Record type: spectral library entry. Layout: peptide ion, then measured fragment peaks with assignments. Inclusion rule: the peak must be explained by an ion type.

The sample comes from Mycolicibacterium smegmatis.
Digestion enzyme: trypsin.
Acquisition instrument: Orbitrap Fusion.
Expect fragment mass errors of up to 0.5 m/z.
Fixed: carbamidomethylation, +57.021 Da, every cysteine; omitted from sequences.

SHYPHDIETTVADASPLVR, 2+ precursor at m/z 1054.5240
175.21,34(y1) 225.09,74(b2) 388.23,100(b3) 484.36,16(y4) 571.32,9(y5) 625.39,12(y6-NH3) 642.40,49(y6) 757.35,9(y7) 828.41,19(y8) 860.72,44(y16²⁺)
942.72,14(y17²⁺) 1028.65,15(y10) 1029.55,12(y10 M+1) 1045.52,11(p-H2O²⁺) 1129.58,22(y11) 1130.49,10(y11 M+1) 1258.65,18(y12) 1259.76,18(y12 M+1) 1371.74,22(y13)
Chance of being right: 0.99

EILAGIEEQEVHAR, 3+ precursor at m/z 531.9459
157.10,40(y1-H2O) 175.07,62(y1) 215.13,100(a2) 243.20,43(b2) 246.21,24(y2) 338.24,31(b3-H2O) 383.25,43(y3) 482.23,42(y4) 584.57,42(y10²⁺) 611.34,52(y5)
619.90,28(y11²⁺) 739.46,34(y6) 868.41,44(y7) 997.54,37(y8)
Chance of being right: 0.99

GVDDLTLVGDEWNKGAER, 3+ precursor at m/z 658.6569
129.15,100(a2) 157.07,33(b2) 175.22,67(y1) 272.34,51(b3) 304.21,17(y2) 358.14,18(y3-NH3 or b7²⁺) 375.25,26(y3) 432.20,28(y4) 581.39,48(y10²⁺) 630.95,66(y11²⁺)
687.67,34(y12²⁺) 738.07,22(y13²⁺) 860.38,21(y7) 1161.61,47(y10)
Chance of being right: 0.99

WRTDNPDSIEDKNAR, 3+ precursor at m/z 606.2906
159.09,11(W immonium) 175.08,17(y1) 246.18,9(y2) 302.20,9(y5²⁺) 326.21,11(b2-NH3) 360.25,22(y3) 423.47,13(y7²⁺) 443.46,13(b7²⁺) 466.92,30(y8²⁺) 477.87,16(b8-H2O²⁺)
488.34,47(y4) 489.43,14(y4 M+1) 524.46,8(y9²⁺) 559.27,20(b4) 600.69,20(p-H2O³⁺) 603.39,44(y5) 656.30,17(b5-NH3 or b11-H2O²⁺) 673.36,100(b5) 674.31,23(b5 M+1) 732.36,78(y6)
733.34,32(y6 M+1) 845.47,17(y7) 885.41,32(b7) 886.45,15(b7 M+1) 932.51,33(y8) 933.53,13(y8 M+1) 954.44,15(b8-H2O) 955.49,11(b8-H2O M+1) 972.49,28(b8) 973.41,9(b8 M+1)
1047.60,7(y9) 1329.69,6(b11)
Chance of being right: 0.99